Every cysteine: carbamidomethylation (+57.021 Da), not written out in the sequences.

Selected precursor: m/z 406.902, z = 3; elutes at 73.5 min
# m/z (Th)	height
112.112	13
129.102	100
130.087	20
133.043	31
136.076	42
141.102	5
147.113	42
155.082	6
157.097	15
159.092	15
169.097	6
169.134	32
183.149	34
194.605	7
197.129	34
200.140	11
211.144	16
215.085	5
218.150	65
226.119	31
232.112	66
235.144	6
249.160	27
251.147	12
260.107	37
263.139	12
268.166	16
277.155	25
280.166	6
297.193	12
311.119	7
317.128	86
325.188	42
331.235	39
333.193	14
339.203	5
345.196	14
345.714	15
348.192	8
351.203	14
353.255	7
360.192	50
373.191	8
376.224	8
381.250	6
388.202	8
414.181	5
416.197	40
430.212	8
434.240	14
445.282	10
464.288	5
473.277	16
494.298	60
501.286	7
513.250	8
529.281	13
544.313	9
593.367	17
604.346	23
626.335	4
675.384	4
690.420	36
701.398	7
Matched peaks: y1 at 147.11, y2 at 218.15, y3 at 331.24, y4 at 494.30, y5 at 593.37, y6 at 690.42, y6 2+ at 345.71, b2 at 157.10, b3 at 317.13, b4 at 416.20, b5 at 529.28, b6 at 626.34, y1-NH3 at 130.09, y2-H2O at 200.14, a2 at 129.10, a4 at 388.20, a5 at 501.29, internal PV-CO at 169.13, internal IP-CO at 183.15, internal PV at 197.13, internal IP at 211.14, internal VC-CO at 232.11, internal VY-CO at 235.14, internal YL-CO at 249.16, internal VC at 260.11, internal VY at 263.14, internal YL at 277.16, internal YLA at 348.19, internal PVY at 360.19, internal CVI at 373.19, internal VYL at 376.22, internal IPVY at 473.28, internal PVYLA at 544.31, Imm-C(cam) at 133.04, Imm-Y at 136.08
Shortlist:
1) GVCVIPVYLAK, firm
Modifications: only the fixed ones; Chemical formula: C57H95N13O14S; Matched intensity: 76%; Bonds covered: 9 of 10; Neutral mass: 1217.684 Da; Order not fixed by the main ion series: G1-V2

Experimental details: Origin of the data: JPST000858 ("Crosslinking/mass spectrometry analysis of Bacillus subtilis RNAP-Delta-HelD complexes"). Conditions of this sample: organism: Bacillus subtilis; material: purified RNA polymerase complex; genotype: RNAP from helD and rpoE (delta) deletion strain; treatment: delta and HelD added; extract: unfractionated digest (10%). Protein cleavage by trypsin. Tandem mass spectra were obtained on Orbitrap Fusion Lumos.